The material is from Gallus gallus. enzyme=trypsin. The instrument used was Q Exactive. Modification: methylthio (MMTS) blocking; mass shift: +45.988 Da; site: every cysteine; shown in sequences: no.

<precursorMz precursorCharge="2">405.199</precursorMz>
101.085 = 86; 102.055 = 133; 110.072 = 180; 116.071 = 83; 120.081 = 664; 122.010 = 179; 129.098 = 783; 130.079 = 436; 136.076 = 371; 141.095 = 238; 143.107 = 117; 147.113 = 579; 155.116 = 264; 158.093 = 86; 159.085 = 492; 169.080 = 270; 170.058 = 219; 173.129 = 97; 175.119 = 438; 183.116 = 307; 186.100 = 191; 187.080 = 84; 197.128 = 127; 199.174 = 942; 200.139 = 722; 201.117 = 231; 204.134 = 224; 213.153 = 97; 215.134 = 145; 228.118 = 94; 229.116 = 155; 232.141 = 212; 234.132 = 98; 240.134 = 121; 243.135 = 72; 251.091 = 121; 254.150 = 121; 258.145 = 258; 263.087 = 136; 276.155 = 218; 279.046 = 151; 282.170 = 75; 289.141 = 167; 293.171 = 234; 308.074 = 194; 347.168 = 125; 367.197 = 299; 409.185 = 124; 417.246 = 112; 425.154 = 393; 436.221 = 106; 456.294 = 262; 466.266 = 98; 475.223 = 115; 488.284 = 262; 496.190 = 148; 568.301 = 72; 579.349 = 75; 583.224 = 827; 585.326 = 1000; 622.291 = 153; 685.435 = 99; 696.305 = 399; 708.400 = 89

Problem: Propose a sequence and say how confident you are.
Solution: ILSACEK (prob. 0.99)

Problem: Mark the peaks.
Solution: 102.06 (E immonium) | 147.11 (y1) | 258.15 (y2-H2O) | 276.16 (y2) | 425.15 (y3) | 496.19 (y4) | 583.22 (y5) | 696.31 (y6)